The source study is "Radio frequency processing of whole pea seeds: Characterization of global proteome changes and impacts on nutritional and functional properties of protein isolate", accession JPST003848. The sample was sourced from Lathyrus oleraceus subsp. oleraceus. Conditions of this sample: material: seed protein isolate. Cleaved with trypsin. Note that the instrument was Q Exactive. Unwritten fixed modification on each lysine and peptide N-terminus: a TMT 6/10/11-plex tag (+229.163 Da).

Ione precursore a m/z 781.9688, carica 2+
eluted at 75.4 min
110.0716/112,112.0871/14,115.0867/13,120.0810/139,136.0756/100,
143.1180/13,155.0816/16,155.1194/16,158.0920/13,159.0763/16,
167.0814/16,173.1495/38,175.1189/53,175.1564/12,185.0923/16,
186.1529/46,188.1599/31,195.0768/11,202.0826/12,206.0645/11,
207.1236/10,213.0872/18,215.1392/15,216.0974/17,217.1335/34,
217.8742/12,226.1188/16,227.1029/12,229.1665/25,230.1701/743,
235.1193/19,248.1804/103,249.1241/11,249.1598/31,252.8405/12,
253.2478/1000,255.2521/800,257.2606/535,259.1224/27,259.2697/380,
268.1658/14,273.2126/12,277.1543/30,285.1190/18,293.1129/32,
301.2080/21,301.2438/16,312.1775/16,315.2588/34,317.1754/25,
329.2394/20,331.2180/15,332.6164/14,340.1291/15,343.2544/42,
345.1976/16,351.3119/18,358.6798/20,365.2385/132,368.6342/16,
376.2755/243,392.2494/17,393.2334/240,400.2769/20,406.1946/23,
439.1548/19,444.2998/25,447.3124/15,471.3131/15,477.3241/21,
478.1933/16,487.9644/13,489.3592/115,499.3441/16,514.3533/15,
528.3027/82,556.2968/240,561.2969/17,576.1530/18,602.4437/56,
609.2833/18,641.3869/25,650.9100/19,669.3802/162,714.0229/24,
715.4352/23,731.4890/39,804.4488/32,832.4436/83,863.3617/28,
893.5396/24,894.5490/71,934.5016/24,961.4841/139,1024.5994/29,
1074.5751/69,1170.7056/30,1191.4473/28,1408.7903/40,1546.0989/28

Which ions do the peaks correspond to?
230.1701 = whole tag | 376.2755 = y1 | 393.2334 = b1 | 556.2968 = b2 | 669.3802 = b3 | 961.4841 = b5 | 365.2385 = a1 | 489.3592 = y2 | 136.0756 = Imm-Y | 832.4436 = b4 | 528.3027 = a2 | 894.5490 = y5 | 1074.5751 = b6 | 602.4437 = y3 | 731.4890 = y4 | 804.4488 = a4 | 1170.7056 = y7 | 641.3869 = a3 | 406.1946 = internal IYE

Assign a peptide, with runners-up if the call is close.
YYIYELLK [very strong]